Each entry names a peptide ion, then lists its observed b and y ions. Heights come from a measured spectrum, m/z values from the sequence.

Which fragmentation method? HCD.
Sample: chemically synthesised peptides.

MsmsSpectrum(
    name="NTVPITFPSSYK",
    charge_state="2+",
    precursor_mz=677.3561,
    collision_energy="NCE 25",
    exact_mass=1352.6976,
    mzs=[147.113, 216.098, 310.176, 315.166, 412.219, 484.240, 520.277, 525.303, 569.811, 581.293, 728.361, 829.409, 942.493, 1039.546, 1138.614],
    intensities=[0.01, 0.19, 0.01, 0.14, 0.01, 0.01, 0.22, 0.01, 0.08, 0.06, 0.03, 0.07, 0.02, 1.00, 0.05],
    ion=["y1", "b2", "y2", "b3", "b4", "y4", "y9 2+", "b5", "y10 2+", "y5", "y6", "y7", "y8", "y9", "y10"]
)

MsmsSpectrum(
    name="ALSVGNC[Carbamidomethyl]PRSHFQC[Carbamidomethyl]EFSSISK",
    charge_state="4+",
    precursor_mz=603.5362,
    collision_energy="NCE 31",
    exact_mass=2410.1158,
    mzs=[147.113, 185.128, 234.145, 272.160, 347.229, 434.261, 479.221, 521.293, 542.293, 543.250, 661.965, 668.361, 680.972, 702.324, 713.995, 728.830, 743.005, 797.404, 799.377, 855.407, 935.422, 957.435, 989.438, 992.444, 1020.954, 1085.493, 1232.562],
    intensities=[0.38, 0.56, 0.39, 0.17, 0.05, 0.07, 0.04, 0.23, 0.08, 0.08, 0.04, 0.17, 0.57, 0.04, 0.28, 0.04, 1.00, 0.13, 0.06, 0.26, 0.11, 0.24, 0.04, 0.10, 0.65, 0.16, 0.06],
    ion=["y1", "b2", "y2", "b3", "y3", "y4", "y8 2+", "y5", "b6", "y9 2+", "y16 3+", "y6", "y17 3+", "b7", "y18 3+", "y12 2+", "y19 3+", "y7", "b8", "y14 2+", "y15 2+", "y8", "b17 2+", "y16 2+", "y17 2+", "y9", "y10"]
)

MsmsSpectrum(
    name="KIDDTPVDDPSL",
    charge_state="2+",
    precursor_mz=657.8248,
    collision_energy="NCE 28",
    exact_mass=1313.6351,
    mzs=[132.102, 219.134, 242.186, 316.187, 335.674, 357.213, 385.208, 431.214, 442.722, 472.240, 500.235, 546.241, 548.761, 573.288, 592.278, 645.309, 670.341, 742.362, 769.409, 843.409, 884.436, 999.463, 1096.516, 1183.548],
    intensities=[0.10, 0.12, 0.03, 1.00, 0.04, 0.08, 0.02, 0.13, 0.02, 0.11, 0.07, 0.04, 0.15, 0.37, 0.06, 0.01, 0.02, 0.27, 0.23, 0.03, 0.22, 0.80, 0.01, 0.08],
    ion=["y1", "y2", "b2", "y3", "b6 2+", "b3", "b7 2+", "y4", "b8 2+", "b4", "b9 2+", "y5", "b10 2+", "b5", "b11 2+", "y6", "b6", "y7", "b7", "y8", "b8", "b9", "b10", "b11"]
)

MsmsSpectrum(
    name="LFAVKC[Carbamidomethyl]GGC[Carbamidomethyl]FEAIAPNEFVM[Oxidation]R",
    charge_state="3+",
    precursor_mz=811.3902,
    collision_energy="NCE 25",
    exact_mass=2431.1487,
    mzs=[175.119, 261.160, 322.154, 332.197, 421.223, 431.265, 454.718, 490.237, 497.236, 559.360, 568.291, 570.770, 582.298, 635.291, 670.810, 697.334, 719.391, 727.352, 762.871, 868.418, 908.429, 979.467, 993.464, 1092.551, 1140.533, 1163.588, 1269.575, 1340.613, 1453.697, 1524.734],
    intensities=[0.04, 0.24, 0.03, 0.21, 0.04, 0.12, 0.60, 0.27, 0.01, 0.02, 0.06, 0.03, 0.02, 0.22, 0.43, 0.04, 0.03, 0.07, 0.03, 0.03, 1.00, 0.45, 0.06, 0.13, 0.02, 0.05, 0.03, 0.09, 0.05, 0.05],
    ion=["y1", "b2", "y2", "b3", "y3", "b4", "y7 2+", "y8 2+", "b9 2+", "b5", "y4", "b10 2+", "y10 2+", "b11 2+", "b12 2+", "y5", "b6", "b13 2+", "b14 2+", "b16 2+", "y7", "y8", "b9", "y9", "b10", "y10", "b11", "b12", "b13", "b14"]
)

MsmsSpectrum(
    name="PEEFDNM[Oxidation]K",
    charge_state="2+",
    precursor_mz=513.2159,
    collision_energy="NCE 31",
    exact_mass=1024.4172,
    mzs=[147.113, 227.103, 294.148, 356.145, 408.191, 503.214, 523.218, 618.241, 670.286, 732.284, 799.329, 928.372],
    intensities=[0.33, 1.00, 0.11, 0.38, 0.32, 0.04, 0.18, 0.26, 0.41, 0.09, 0.97, 0.88],
    ion=["y1", "b2", "y2", "b3", "y3", "b4", "y4", "b5", "y5", "b6", "y6", "y7"]
)

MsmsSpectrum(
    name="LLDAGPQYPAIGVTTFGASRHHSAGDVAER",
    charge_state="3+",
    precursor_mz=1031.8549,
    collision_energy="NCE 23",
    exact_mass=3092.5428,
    mzs=[227.175, 342.202, 413.239, 470.261, 474.267, 695.372, 804.385, 858.436, 899.933, 977.978, 1026.526, 1034.520, 1118.565, 1200.096, 1264.125, 1312.652, 1341.163, 1434.195],
    intensities=[0.05, 0.09, 0.05, 0.08, 0.05, 0.06, 0.03, 0.14, 0.04, 0.16, 0.18, 0.05, 1.00, 0.16, 0.03, 0.25, 0.28, 0.08],
    ion=["b2", "b3", "b4", "b5", "y4", "b7", "y8", "b8", "y17 2+", "y19 2+", "b10", "y20 2+", "y22 2+", "y23 2+", "y24 2+", "y25 2+", "y26 2+", "y28 2+"]
)

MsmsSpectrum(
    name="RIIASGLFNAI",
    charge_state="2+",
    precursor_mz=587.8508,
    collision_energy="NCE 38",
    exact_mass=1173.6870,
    mzs=[132.102, 203.139, 270.192, 271.176, 317.182, 356.229, 383.277, 454.314, 486.785, 522.303, 541.346, 598.367, 711.451, 858.520, 972.562, 1043.600],
    intensities=[0.20, 0.17, 0.02, 0.01, 0.02, 0.02, 0.07, 0.08, 0.01, 0.14, 0.06, 0.58, 1.00, 0.41, 0.22, 0.04],
    ion=["y1", "y2", "b2", "b5 2+", "y3", "b7 2+", "b3", "b4", "b9 2+", "b10 2+", "b5", "b6", "b7", "b8", "b9", "b10"]
)

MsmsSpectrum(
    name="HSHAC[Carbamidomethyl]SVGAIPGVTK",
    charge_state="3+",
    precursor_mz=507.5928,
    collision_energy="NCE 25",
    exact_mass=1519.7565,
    mzs=[147.113, 248.160, 251.155, 297.116, 307.697, 340.632, 362.157, 390.166, 418.677, 421.261, 433.194, 454.196, 501.303, 510.738, 544.792, 593.225, 614.387, 680.257, 685.424, 692.356, 742.446, 779.325, 836.347, 841.514, 907.384, 928.546, 1020.468],
    intensities=[0.04, 0.06, 0.12, 0.24, 0.05, 0.40, 0.02, 0.21, 0.32, 0.02, 0.05, 0.35, 0.77, 0.08, 0.02, 0.07, 0.14, 0.16, 0.11, 0.02, 1.00, 0.04, 0.04, 0.09, 0.17, 0.10, 0.06],
    ion=["y1", "y2", "y5 2+", "b5 2+", "y6 2+", "b6 2+", "b3", "b7 2+", "b8 2+", "y9 2+", "b4", "b9 2+", "y5", "b10 2+", "y11 2+", "b5", "y6", "b6", "y7", "y14 2+", "y8", "b7", "b8", "y9", "b9", "y10", "b10"]
)

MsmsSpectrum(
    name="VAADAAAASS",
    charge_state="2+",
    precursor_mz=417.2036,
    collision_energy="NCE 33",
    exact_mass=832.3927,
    mzs=[106.050, 171.113, 193.082, 242.150, 335.156, 357.177, 428.214, 499.251, 570.288, 592.257],
    intensities=[0.86, 0.60, 1.00, 0.20, 0.04, 0.16, 0.23, 0.45, 0.32, 0.19],
    ion=["y1", "b2", "y2", "b3", "y4", "b4", "b5", "b6", "b7", "y7"]
)